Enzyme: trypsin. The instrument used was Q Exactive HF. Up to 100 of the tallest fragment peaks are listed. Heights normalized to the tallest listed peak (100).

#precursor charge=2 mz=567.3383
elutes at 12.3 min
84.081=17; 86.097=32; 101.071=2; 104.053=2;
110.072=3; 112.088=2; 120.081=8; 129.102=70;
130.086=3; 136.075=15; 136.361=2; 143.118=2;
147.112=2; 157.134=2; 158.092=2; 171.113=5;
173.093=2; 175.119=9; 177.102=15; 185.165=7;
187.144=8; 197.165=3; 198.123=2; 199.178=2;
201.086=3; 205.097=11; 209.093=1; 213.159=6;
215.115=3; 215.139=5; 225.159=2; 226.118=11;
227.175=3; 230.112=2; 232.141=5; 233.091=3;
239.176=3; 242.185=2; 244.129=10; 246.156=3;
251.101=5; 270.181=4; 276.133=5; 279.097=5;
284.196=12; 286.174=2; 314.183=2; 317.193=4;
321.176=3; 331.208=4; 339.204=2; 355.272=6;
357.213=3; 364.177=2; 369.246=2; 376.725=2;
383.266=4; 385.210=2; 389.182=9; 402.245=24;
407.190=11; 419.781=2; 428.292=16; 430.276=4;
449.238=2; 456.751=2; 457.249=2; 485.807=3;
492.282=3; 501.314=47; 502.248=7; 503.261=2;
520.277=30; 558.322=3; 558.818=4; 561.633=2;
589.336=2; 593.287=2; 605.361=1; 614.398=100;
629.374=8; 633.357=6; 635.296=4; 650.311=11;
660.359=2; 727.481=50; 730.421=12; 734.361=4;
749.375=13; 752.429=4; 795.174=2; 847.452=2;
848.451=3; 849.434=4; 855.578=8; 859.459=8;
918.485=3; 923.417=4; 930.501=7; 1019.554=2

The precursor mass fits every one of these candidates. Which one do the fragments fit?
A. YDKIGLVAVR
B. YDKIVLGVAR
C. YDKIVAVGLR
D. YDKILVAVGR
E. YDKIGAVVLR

Select D (YDKILVAVGR). In terms of matched b and y ions, the counts are 9 for A, 11 for B, 9 for C, 14 for D and 9 for E.

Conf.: near certain
Peak annotations: 175.119 is y1 +R | 232.141 is y2 +G | 331.208 is y3 +V | 402.245 is y4 +A | 501.314 is y5 +V | 614.398 is y6 +L | 727.481 is y7 +I | 855.578 is y8 +K | 428.292 is y8^2 | 485.807 is y9^2 +D | 279.097 is b2 +YD | 407.190 is b3 +K | 520.277 is b4 +I | 633.357 is b5 +L | 158.092 is y1-NH3 | 215.115 is y2-NH3 | 314.183 is y3-NH3 | 419.781 is y8-NH3^2 | 389.182 is b3-H2O | 251.101 is a2 | 492.282 is a4 | 605.361 is a5 | 558.818 is precursor-NH3^2 | 143.118 is int VA-CO | 171.113 is int VA | 185.165 is int LV-CO | 213.159 is int LV | 227.175 is int IL | 242.185 is int KI | 244.129 is int DK | 270.181 is int VAV | 284.196 is int LVA | 355.272 is int KIL | 357.213 is int DKI | 383.266 is int LVAV | 84.081 is immonium K-NH3 | 86.097 is immonium L/I | 112.088 is immonium R-NH3 | 136.075 is immonium Y